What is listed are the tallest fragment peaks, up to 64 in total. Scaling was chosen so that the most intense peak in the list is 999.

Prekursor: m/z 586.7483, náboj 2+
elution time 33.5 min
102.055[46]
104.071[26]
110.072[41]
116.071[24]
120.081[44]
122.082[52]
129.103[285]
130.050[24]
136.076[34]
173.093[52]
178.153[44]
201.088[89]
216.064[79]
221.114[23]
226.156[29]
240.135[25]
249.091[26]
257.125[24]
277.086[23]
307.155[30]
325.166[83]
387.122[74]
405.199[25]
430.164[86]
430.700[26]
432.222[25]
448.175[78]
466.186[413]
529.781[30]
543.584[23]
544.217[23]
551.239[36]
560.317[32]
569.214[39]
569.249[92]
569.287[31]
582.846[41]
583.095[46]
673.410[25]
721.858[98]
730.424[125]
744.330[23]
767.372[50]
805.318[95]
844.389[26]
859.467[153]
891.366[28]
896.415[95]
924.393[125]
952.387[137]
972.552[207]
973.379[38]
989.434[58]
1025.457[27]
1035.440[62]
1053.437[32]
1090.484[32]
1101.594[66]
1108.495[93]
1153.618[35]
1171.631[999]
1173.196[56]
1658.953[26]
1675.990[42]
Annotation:
221.11: y2 +TT
767.37: y6
896.42: y7 +E
1025.46: y8 +E
277.09: b2 +M(ox)E
805.32: b6
952.39: b7 +F
1053.44: b8 +T
102.06: y1-H2O
989.43: b8-CH4SO
249.09: a2
924.39: a7
120.08: imm. F
Candidate: M(ox)EEERNFTT
Estimated confidence: fairly high
Mods: oxidation on M1 | Elemental formula: C47H73N13O20S | Mass error: +0.4 ppm | Cleavages seen: 6 of 8 | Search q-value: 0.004 | Organism: Homo sapiens | Order not shown by the fragments: E4-N6

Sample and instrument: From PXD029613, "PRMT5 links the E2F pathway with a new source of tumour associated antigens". The origin of the sample is Homo sapiens. Digestion enzyme: none used. The instrument was Orbitrap Fusion Lumos.